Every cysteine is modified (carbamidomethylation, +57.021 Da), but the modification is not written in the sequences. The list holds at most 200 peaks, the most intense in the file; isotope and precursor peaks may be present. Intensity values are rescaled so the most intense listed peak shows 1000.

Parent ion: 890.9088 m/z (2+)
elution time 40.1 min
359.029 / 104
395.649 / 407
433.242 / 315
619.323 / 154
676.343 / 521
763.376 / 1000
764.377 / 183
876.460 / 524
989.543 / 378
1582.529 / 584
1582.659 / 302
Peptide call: EKY(+79.97)EQFLSLEEGTK
Probability: 60%
Peak identities:
676.343,y6
763.376,y7
764.377,y7 13C
876.460,y8

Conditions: The origin of the sample is Homo sapiens. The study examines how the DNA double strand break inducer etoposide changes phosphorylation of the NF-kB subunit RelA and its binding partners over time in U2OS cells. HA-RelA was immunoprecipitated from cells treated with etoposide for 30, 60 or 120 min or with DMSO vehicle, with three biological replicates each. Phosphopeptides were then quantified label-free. Sample conditions: strain: U2OS; material: cells; genotype: stable HA-RelA expression; treatment: etoposide; dose: 50 µM; time: 60 min; medium: DMEM with 10% FBS; extract: anti-HA RelA immunoprecipitation, TiO2 phosphopeptide enrichment. Enzymatic digestion was performed using trypsin. Setup: Q Exactive HF, HCD.